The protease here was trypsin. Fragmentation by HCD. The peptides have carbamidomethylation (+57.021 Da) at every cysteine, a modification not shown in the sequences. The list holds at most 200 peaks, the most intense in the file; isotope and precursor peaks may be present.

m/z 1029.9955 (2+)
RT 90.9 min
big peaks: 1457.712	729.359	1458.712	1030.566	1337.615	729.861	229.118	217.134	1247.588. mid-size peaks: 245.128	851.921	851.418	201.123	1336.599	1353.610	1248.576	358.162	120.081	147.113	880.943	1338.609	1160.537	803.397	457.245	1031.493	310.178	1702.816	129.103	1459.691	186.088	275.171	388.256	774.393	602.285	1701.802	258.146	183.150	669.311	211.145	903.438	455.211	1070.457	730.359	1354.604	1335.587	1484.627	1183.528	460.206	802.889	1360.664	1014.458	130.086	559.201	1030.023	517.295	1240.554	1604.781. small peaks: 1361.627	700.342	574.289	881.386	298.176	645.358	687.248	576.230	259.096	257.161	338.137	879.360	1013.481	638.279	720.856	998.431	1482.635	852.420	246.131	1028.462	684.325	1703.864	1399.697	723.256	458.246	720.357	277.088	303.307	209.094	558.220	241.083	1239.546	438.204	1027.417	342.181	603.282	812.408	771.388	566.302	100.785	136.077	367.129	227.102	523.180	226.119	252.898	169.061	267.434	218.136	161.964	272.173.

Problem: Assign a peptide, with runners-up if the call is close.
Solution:
1) VEEPFPLSEQEEQEIQK [99%]

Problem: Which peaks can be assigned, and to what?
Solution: [(147.113, "y1 +K"), (275.171, "y2 +Q"), (388.256, "y3 +I"), (517.295, "y4 +E"), (645.358, "y5 +Q"), (774.393, "y6 +E"), (903.438, "y7 +E"), (1160.537, "y9 +EQ"), (1247.588, "y10 +S"), (1360.664, "y11 +L"), (1457.712, "y12 +P"), (729.359, "y12^2"), (1604.781, "y13 +F"), (802.889, "y13^2"), (1701.802, "y14 +P"), (851.418, "y14^2"), (229.118, "b2 +VE"), (358.162, "b3 +E"), (455.211, "b4 +P"), (602.285, "b5 +F"), (812.408, "b7 +PL"), (129.103, "y1-H2O"), (130.086, "y1-NH3"), (257.161, "y2-H2O"), (258.146, "y2-NH3"), (1013.481, "y8-H2O"), (1014.458, "y8-NH3"), (720.357, "y12-H2O^2"), (720.856, "y12-NH3^2"), (201.123, "a2"), (574.289, "a5"), (183.150, "int PL-CO"), (209.094, "int EP-H2O"), (211.145, "int PL"), (217.134, "int PF-CO"), (227.102, "int EP"), (245.128, "int PF"), (298.176, "int PLS"), (342.181, "int PFP"), (684.325, "int PLSEQE"), (120.081, "immonium F"), (218.136, "int PF-CO M+1"), (246.131, "int PF M+1"), (729.861, "y12^2 M+1"), (730.359, "y12^2 M+2"), (803.397, "y13^2 M+1"), (851.921, "y14^2 M+1"), (852.420, "y14^2 M+2"), (1458.712, "y12 M+1"), (1702.816, "y14 M+1")]

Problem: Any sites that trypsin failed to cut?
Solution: There are none.

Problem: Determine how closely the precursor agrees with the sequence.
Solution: The mass error is -1.4 ppm, as the calculated m/z is 1029.9969.